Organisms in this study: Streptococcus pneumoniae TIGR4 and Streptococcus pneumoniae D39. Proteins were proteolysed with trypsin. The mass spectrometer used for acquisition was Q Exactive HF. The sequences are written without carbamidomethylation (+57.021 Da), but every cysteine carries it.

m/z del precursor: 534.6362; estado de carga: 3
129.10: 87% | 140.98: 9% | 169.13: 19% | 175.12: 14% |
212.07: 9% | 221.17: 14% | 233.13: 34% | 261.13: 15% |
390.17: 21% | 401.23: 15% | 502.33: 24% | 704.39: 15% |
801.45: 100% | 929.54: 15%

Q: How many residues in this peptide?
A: It contains 14 residues.

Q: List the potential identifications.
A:
  M[Oxidation]LELGLKPSDILTR - 0.99

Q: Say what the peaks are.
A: y1 at 175.12 | a2 at 233.13 | b2 at 261.13 | b3 at 390.17 | b7++ at 401.23 | y4 at 502.33 | y6 at 704.39 | b7 at 801.45 | y8 at 929.54

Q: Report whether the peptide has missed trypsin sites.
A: None present.

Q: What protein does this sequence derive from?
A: Dihydroxy-acid dehydratase (ilvD, Q04I44, Streptococcus pneumoniae), residues 244 to 257.

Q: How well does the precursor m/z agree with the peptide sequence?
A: We calculate m/z 534.6359, so the error is +0.6 ppm.